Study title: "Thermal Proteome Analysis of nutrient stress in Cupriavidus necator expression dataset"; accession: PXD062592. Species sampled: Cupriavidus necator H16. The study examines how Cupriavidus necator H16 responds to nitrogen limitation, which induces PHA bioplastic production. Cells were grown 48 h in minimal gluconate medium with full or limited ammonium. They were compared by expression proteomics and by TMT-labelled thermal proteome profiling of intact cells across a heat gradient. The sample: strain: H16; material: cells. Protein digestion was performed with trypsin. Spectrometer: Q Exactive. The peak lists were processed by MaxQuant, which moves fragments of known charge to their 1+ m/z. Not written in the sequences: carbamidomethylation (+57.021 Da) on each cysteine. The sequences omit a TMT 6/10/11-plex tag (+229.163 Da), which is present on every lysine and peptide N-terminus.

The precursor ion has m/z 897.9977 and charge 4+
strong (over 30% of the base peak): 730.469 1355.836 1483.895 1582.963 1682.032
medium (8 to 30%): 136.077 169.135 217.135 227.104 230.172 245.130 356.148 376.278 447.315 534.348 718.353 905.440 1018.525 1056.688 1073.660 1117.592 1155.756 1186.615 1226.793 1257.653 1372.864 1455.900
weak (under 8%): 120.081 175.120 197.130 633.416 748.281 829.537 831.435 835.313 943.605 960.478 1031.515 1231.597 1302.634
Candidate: VKQELVAEQVVPEEYGGDSPFVPVSAK
Assignment confidence: 0.99
Molecular formula: C155[13C]12H265N34[15N]3O49 | Calculated monoisotopic mass: 3587.9696 Da | Intensity explained: 83% | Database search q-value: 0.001 | Stretches of unproven order: V1-E4, P12-S19, P20-F21
Ion assignments: [(376.278, "y1"), (447.315, "y2"), (534.348, "y3"), (633.416, "y4"), (730.469, "y5"), (829.537, "y6"), (1073.660, "y8"), (1117.592, "y19²⁺"), (943.605, "b4"), (1056.688, "b5"), (1155.756, "b6"), (1226.793, "b7"), (1355.836, "b8"), (1483.895, "b9"), (1582.963, "b10"), (1682.032, "b11"), (1455.900, "a9"), (169.135, "VP-CO internal"), (197.130, "VP internal"), (217.135, "PF-CO internal"), (227.104, "PE internal"), (245.130, "PF internal"), (356.148, "PEE internal"), (120.081, "Imm-F"), (136.077, "Imm-Y"), (230.172, "intact tag")]